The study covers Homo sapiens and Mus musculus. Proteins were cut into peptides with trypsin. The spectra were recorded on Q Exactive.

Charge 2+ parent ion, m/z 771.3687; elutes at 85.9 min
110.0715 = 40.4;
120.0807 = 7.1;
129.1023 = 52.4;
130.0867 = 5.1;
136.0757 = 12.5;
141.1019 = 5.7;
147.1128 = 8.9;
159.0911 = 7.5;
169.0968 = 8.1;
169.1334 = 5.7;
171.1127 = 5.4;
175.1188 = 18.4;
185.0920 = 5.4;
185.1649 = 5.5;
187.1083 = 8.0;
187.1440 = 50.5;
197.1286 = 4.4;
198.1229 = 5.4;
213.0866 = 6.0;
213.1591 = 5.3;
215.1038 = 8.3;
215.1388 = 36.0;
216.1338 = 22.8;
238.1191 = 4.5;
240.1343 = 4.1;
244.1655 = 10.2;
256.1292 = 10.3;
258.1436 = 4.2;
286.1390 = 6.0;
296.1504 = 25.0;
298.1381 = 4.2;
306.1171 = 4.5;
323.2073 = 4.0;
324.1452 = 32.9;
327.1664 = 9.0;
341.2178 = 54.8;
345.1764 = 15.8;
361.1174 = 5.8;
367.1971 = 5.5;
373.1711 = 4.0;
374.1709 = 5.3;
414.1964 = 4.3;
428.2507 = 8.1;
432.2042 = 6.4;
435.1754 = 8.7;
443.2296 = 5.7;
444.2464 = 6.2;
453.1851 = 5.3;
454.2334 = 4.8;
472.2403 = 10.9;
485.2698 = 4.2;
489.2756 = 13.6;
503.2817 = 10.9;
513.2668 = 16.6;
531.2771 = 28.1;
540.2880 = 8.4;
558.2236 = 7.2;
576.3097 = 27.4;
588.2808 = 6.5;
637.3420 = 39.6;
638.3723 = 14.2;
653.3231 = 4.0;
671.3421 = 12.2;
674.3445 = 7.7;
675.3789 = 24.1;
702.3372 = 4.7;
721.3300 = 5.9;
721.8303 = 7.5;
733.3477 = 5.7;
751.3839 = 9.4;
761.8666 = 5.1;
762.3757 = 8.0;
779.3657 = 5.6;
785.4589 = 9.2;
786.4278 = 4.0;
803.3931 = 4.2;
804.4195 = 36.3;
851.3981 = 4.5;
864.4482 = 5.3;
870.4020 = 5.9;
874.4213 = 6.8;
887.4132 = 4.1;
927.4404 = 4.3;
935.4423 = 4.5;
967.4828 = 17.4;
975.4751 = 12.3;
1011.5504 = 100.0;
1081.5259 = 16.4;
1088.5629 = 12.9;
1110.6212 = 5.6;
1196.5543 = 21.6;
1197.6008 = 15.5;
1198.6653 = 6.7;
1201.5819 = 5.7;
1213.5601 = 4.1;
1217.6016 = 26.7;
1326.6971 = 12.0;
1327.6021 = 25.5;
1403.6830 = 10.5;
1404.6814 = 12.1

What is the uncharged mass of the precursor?
Multiplying (m/z − 1.00728) by 2 gives a neutral mass of 1540.723 Da.

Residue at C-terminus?
R (arginine).

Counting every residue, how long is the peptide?
Peptide length = 14 residues.

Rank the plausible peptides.
TLMDNYEVSGGTVR (confidence 0.99)

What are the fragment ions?
175.1188 [y1]; 489.2756 [y5]; 576.3097 [y6]; 675.3789 [y7]; 804.4195 [y8]; 967.4828 [y9]; 1081.5259 [y10]; 1196.5543 [y11]; 1327.6021 [y12]; 215.1388 [b2]; 197.1286 [b2-H2O]; 558.2236 [b5-NH3]; 187.1440 [a2]; 240.1343 [GTV-H2O internal]; 258.1436 [GTV internal]; 361.1174 [MDN internal]; 373.1711 [EVSG internal]; 136.0757 [immonium Y]
Likely interfering peptide: HWELTAEGEEIAR/2 at m/z 770.87, with 324.1452 [b2]; 453.1851 [b3]; 674.3445 [y6]; 803.3931 [y7]; 874.4213 [y8]; 975.4751 [y9]; 1088.5629 [y10]; 1217.6016 [y11]; 1403.6830 [y12]